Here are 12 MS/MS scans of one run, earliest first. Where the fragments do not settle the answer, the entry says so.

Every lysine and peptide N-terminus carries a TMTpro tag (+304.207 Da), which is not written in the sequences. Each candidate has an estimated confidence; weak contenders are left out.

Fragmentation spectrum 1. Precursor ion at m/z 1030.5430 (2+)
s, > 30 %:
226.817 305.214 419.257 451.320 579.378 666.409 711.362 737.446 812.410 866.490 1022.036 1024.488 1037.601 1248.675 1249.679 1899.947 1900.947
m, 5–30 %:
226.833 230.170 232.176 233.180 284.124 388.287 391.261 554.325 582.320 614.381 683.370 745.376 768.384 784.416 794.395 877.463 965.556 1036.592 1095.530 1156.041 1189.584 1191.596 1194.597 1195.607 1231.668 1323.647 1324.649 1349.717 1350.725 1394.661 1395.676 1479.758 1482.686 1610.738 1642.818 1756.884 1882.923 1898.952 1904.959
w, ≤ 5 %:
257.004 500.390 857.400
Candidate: NYETPDAVEASQK [confident]
Mods: only the fixed ones | Cleavages seen: 11 of 12 | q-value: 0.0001 | Measured neutral mass: 2059.071 Da | Order not fixed by the main ion series: P5-D6
Peaks accounted for: {"y1": 451.320, "y2": 579.378, "y3": 666.409, "y4": 737.446, "y5": 866.490, "y6": 965.556, "y7": 1036.592, "y9": 1248.675, "y10": 1349.717, "b1": 419.257, "b2": 582.320, "b3": 711.362, "b4": 812.410, "b6": 1024.488, "b7": 1095.530, "b8": 1194.597, "b9": 1323.647, "b10": 1394.661, "b4-H2O": 794.395, "a1": 391.261, "a2": 554.325, "a3": 683.370, "a4": 784.416, "precursor-NH3²⁺": 1022.036, "internal PDA": 284.124, "intact tag": 305.214, "y7 M+1": 1037.601, "b8 M+1": 1195.607, "y9 M+1": 1249.679, "b9 M+1": 1324.649, "b10 M+1": 1395.676}

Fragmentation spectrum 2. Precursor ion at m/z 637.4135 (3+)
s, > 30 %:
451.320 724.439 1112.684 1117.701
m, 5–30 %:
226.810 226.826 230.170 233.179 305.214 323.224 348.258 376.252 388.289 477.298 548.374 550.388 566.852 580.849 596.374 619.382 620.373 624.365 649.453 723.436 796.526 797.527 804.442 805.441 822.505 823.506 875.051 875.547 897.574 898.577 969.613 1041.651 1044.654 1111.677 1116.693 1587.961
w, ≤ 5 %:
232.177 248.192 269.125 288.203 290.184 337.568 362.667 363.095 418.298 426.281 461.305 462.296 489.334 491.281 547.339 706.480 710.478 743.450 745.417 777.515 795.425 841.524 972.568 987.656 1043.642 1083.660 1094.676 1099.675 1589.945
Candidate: GEKPLAAALK [possible]
Measured neutral mass: 1909.219 Da
Peaks accounted for: {"y1": 451.320, "y4": 706.480, "y5": 777.515, "y7": 987.656, "y8²⁺": 710.478, "b2": 491.281, "b3²⁺": 462.296, "b5-NH3": 1116.693, "intact tag": 305.214}

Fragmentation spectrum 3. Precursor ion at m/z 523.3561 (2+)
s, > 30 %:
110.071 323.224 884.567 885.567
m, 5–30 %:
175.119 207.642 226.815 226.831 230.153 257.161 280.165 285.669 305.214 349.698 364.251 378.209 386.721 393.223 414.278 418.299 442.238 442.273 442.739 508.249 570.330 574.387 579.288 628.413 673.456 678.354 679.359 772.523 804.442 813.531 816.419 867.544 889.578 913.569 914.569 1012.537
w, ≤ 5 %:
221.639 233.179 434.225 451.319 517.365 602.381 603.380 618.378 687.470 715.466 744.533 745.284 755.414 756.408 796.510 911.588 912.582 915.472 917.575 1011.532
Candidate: LVGVVVR [likely]
Measured neutral mass: 1044.698 Da
Peaks accounted for: {"y1": 175.119, "y6": 628.413, "b1": 418.299, "b2": 517.365, "b3": 574.387, "b4": 673.456, "b5": 772.523, "y2-NH3": 257.161, "a5": 744.533, "intact tag": 305.214}

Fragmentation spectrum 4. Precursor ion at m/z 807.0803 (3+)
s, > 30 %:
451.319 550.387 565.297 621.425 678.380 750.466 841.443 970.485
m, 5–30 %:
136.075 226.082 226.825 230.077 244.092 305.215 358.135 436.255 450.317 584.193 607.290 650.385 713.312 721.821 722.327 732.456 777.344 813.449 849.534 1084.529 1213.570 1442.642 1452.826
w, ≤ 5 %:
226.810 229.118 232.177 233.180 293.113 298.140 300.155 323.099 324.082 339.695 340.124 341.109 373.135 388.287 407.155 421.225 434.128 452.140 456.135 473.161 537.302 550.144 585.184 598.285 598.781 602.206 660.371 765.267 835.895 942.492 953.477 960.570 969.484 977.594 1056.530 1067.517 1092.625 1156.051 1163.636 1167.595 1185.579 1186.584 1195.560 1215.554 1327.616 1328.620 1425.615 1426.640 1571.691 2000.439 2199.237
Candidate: MEIYENENDQVEAVK [confident]
Mods: only the fixed ones | Cleavages seen: 14 of 14 | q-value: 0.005 | Measured neutral mass: 2418.219 Da | Order not fixed by the main ion series: none
Peaks accounted for: {"y1": 451.319, "y2": 550.387, "y3": 621.425, "y4": 750.466, "y5": 849.534, "y6": 977.594, "y7": 1092.625, "b1": 436.255, "b2": 565.297, "b3": 678.380, "b4": 841.443, "b5": 970.485, "b6": 1084.529, "b7": 1213.570, "b8": 1327.616, "b9": 1442.642, "y4-H2O": 732.456, "y6-NH3": 960.570, "b3-H2O": 660.371, "b7-H2O": 1195.560, "b9-NH3": 1425.615, "a2": 537.302, "a3": 650.385, "a4": 813.449, "a5": 942.492, "a6": 1056.530, "a7": 1185.579, "internal EN-H2O": 226.082, "internal VE": 229.118, "internal ND": 230.077, "internal EN": 244.092, "internal YE": 293.113, "internal VEA": 300.155, "internal NEN-H2O": 340.124, "internal NEN": 358.135, "internal ENE": 373.135, "internal YEN": 407.155, "internal NEND": 473.161, "imm Y": 136.075, "intact tag": 305.215, "a7 M+1": 1186.584, "b8 M+1": 1328.620}

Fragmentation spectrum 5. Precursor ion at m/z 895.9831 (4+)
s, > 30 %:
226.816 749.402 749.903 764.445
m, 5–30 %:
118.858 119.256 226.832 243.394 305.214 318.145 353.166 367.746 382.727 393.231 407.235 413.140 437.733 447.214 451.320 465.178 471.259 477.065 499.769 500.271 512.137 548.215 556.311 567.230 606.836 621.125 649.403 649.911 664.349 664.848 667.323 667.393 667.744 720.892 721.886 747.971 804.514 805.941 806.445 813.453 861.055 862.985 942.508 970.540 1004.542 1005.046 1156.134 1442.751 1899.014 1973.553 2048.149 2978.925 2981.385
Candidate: GHSNIQGLTDLGLLSQSLPGYM(+15.99)TLPSEK [probable]
Mods: oxidation on M22 | Cleavages seen: 13 of 27 | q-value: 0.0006 | Measured neutral mass: 3579.903 Da | Order not fixed by the main ion series: G1-I5, L14-L18, P19-L24, S26-E27
Peaks accounted for: {"y1": 451.320, "y3": 667.393, "y4": 764.445, "y4²⁺": 382.727, "y10": 1442.751, "b5": 813.453, "b6²⁺": 471.259, "b7²⁺": 499.769, "b8²⁺": 556.311, "b9²⁺": 606.836, "b10²⁺": 664.349, "b11²⁺": 720.892, "b12²⁺": 749.402, "b13²⁺": 805.941, "b17-H2O²⁺": 1004.542, "internal PGY": 318.145, "internal PGYM(+15.99)": 465.178, "intact tag": 305.214, "b7²⁺ M+1": 500.271, "b10²⁺ M+1": 664.848, "b12²⁺ M+1": 749.903, "b13²⁺ M+1": 806.445, "b17-H2O²⁺ M+1": 1005.046}

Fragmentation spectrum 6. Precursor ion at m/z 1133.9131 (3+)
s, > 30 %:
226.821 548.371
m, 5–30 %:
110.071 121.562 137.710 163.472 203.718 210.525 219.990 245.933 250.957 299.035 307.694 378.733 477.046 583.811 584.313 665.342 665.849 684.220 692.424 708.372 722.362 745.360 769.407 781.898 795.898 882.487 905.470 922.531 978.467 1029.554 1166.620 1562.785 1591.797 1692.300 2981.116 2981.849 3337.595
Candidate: TDTFLFHYNFPPYSVGETGMVGSPK [probable]
Mods: only the fixed ones | Cleavages seen: 10 of 24 | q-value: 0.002 | Measured neutral mass: 3398.717 Da | Order not fixed by the main ion series: T1-F4, P11-G19, M20-V21, G22-S23, P24-K25
Peaks accounted for: {"y2": 548.371, "y4": 692.424, "y6": 922.531, "y15²⁺": 905.470, "b4": 769.407, "b5": 882.487, "b6": 1029.554, "b7": 1166.620, "b7²⁺": 583.811, "b8²⁺": 665.342, "b9²⁺": 722.362, "b10²⁺": 795.898, "imm H": 110.071, "b7²⁺ M+1": 584.313, "b8²⁺ M+1": 665.849}

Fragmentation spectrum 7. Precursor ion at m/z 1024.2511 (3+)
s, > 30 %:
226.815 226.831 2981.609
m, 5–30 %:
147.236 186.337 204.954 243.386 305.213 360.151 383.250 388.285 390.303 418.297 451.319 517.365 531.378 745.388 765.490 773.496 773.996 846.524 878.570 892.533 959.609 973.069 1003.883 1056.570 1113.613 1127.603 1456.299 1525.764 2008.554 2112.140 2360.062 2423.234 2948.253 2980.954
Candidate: IVTLDIPGKPWDTPQLAAELER [probable]
Mods: only the fixed ones | Cleavages seen: 6 of 21 | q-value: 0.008 | Measured neutral mass: 3069.731 Da | Order not fixed by the main ion series: T3-D5, P7-K9, P10-D12, T13-R22
Peaks accounted for: {"y10": 1127.603, "y13": 1525.764, "y16": 2112.140, "y16²⁺": 1056.570, "b1": 418.297, "b2": 517.365, "b5": 846.524, "b6": 959.609, "b9²⁺": 773.496, "a1": 390.303, "intact tag": 305.213}

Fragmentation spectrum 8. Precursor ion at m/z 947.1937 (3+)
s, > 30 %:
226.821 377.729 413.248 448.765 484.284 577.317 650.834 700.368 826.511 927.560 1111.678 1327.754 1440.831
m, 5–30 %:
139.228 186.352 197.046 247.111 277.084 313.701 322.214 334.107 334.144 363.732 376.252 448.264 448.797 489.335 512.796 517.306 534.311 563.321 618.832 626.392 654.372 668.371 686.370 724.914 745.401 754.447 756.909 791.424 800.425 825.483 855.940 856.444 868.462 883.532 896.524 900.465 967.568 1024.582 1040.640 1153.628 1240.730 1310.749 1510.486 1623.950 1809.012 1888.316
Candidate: ALHQAAAGEM(+15.99)VLSEALTPVLAASLR [confident]
Mods: oxidation on M10 | Cleavages seen: 18 of 24 | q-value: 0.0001 | Measured neutral mass: 2838.559 Da | Order not fixed by the main ion series: P18-L20, A21-R25
Peaks accounted for: {"y5": 517.306, "y8": 826.511, "y9": 927.560, "y10": 1040.640, "y11": 1111.678, "y12": 1240.730, "y13": 1327.754, "y14": 1440.831, "b1": 376.252, "b2": 489.335, "b3": 626.392, "b3²⁺": 313.701, "b4": 754.447, "b4²⁺": 377.729, "b5": 825.483, "b5²⁺": 413.248, "b6": 896.524, "b6²⁺": 448.765, "b7": 967.568, "b7²⁺": 484.284, "b8": 1024.582, "b8²⁺": 512.796, "b9": 1153.628, "b9²⁺": 577.317, "b10²⁺": 650.834, "b11²⁺": 700.368, "b12²⁺": 756.909, "b13²⁺": 800.425, "b15²⁺": 900.465, "y18-CH4SO": 1809.012, "b13-H2O²⁺": 791.424, "b14-H2O²⁺": 855.940, "internal M(+15.99)V": 247.111, "internal EM(+15.99)": 277.084, "internal GEM(+15.99)": 334.107, "b14-H2O²⁺ M+1": 856.444}

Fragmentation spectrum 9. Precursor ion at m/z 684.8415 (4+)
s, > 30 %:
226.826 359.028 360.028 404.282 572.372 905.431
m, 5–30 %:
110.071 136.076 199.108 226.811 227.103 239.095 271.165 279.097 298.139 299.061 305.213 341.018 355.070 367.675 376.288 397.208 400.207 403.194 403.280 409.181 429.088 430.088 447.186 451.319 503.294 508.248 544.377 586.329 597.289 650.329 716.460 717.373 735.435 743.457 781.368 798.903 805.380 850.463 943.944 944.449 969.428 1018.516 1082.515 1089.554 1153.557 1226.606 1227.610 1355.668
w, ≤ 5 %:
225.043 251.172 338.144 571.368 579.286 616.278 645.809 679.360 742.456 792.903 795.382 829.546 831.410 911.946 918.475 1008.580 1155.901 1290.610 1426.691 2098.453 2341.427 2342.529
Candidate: VPAYDPEAVAEHAIGMMM(+15.99)TLNR [probable]
Mods: oxidation on M18 | Cleavages seen: 13 of 21 | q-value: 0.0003 | Measured neutral mass: 2735.337 Da | Order not fixed by the main ion series: P2-A3, E7-A8, V9-E11, G15-M16, T19-R22
Peaks accounted for: {"y4": 503.294, "y5": 650.329, "y6": 781.368, "y8": 969.428, "y9": 1082.515, "y10": 1153.557, "y11": 1290.610, "y11²⁺": 645.809, "y14²⁺": 795.382, "y16³⁺": 597.289, "y17²⁺": 943.944, "b1": 404.282, "b3": 572.372, "b4": 735.435, "b5": 850.463, "y5-CH4SO": 586.329, "y6-CH4SO": 717.373, "y8-CH4SO": 905.431, "y9-CH4SO": 1018.516, "y10-CH4SO": 1089.554, "y11-CH4SO": 1226.606, "y13-CH4SO": 1426.691, "y17-CH4SO²⁺": 911.946, "a1": 376.288, "a3": 544.377, "internal PEA": 298.139, "internal AEH": 338.144, "internal PEAV": 397.208, "internal AEHA": 409.181, "internal PAYD": 447.186, "imm H": 110.071, "imm Y": 136.076, "intact tag": 305.213, "y17²⁺ M+1": 944.449, "y11-CH4SO M+1": 1227.610}

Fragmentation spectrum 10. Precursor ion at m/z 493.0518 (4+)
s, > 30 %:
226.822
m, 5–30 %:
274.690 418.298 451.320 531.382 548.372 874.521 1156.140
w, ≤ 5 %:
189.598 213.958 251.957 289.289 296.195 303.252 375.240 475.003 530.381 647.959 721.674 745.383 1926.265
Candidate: LLIDDLSFSIPK [probable]
Mods: only the fixed ones | Cleavages seen: 5 of 11 | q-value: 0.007 | Measured neutral mass: 1968.178 Da | Order not fixed by the main ion series: I3-D5, L6-I10
Peaks accounted for: {"y1": 451.320, "y2": 548.372, "y2²⁺": 274.690, "b1": 418.298, "b2": 531.382, "b5": 874.521}

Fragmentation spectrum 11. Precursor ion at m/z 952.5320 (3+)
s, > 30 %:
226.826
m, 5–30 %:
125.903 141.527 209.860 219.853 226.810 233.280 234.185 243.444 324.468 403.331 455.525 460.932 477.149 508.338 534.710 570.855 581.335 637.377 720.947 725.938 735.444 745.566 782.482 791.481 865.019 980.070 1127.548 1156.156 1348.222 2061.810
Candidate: VALRPLADINTIFTEMEEGK [probable]
Mods: only the fixed ones | Cleavages seen: 6 of 19 | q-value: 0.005 | Measured neutral mass: 2854.574 Da | Order not fixed by the main ion series: V1-D8, I9-I12, T14-E15, M16-E17, G19-K20
Peaks accounted for: {"y2": 508.338, "y3": 637.377, "y7": 1127.548, "b8²⁺": 570.855, "b12²⁺": 791.481, "b13²⁺": 865.019, "b15²⁺": 980.070, "b11-H2O²⁺": 725.938, "b12-H2O²⁺": 782.482}

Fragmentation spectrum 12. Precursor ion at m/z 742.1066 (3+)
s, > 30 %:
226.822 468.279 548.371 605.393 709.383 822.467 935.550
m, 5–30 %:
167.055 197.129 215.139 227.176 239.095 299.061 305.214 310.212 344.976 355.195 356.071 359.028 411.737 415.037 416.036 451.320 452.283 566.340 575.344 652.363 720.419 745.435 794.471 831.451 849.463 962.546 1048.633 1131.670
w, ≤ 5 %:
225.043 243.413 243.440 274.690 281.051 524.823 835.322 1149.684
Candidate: FAEGILLTLIEDGPK [confident]
Mods: only the fixed ones | Cleavages seen: 13 of 14 | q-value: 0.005 | Measured neutral mass: 2223.298 Da | Order not fixed by the main ion series: A2-E3
Peaks accounted for: {"y1": 451.320, "y2": 548.371, "y2²⁺": 274.690, "y3": 605.393, "y4": 720.419, "y5": 849.463, "y6": 962.546, "b1": 452.283, "b3": 652.363, "b4": 709.383, "b5": 822.467, "b6": 935.550, "b7": 1048.633, "b8": 1149.684, "y5-H2O": 831.451, "b8-H2O": 1131.670, "a5": 794.471, "internal LT-H2O": 197.129, "internal LT": 215.139, "internal IL": 227.176, "intact tag": 305.214}

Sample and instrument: Digested with trypsin. Instrument = Orbitrap Fusion Lumos.